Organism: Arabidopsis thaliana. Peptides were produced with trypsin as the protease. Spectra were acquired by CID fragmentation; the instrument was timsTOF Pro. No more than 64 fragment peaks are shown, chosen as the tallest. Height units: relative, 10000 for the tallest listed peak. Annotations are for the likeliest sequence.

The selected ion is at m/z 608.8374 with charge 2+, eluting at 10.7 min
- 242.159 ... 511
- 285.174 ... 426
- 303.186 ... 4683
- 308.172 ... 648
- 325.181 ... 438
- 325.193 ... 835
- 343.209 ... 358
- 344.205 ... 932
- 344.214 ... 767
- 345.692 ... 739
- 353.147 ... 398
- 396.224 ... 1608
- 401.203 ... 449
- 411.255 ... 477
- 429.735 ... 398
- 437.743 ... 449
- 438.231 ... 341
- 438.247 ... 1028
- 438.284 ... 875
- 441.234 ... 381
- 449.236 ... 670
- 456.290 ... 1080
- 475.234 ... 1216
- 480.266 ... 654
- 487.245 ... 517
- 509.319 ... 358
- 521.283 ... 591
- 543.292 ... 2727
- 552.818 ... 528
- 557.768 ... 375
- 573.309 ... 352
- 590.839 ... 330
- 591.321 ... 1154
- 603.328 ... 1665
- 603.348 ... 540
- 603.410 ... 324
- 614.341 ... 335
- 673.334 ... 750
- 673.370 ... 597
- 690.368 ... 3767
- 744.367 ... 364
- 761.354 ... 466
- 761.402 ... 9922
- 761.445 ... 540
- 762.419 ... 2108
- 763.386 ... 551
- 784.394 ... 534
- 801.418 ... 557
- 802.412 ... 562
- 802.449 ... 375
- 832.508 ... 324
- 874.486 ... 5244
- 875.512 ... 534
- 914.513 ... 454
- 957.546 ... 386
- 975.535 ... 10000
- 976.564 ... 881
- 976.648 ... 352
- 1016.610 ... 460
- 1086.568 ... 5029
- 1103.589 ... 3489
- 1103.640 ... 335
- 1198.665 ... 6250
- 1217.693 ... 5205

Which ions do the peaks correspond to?
303.186 -> y2, 325.193 -> b3-H2O, 343.209 -> b3, 437.743 -> y8++, 438.284 -> b4-H2O, 449.236 -> b9-NH3++, 456.290 -> b4, 475.234 -> y4, 509.319 -> b5-H2O, 543.292 -> y10-H2O++, 603.328 -> y5, 673.334 -> y6-NH3, 690.368 -> y6, 744.367 -> y7-NH3, 761.402 -> y7, 874.486 -> y8, 914.513 -> b9, 975.535 -> y9, 1086.568 -> y10-NH3, 1103.589 -> y10

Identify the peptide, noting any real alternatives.
- IQTLASKGDQR (confidence 99%)

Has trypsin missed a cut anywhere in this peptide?
Uncut after K7; total 1.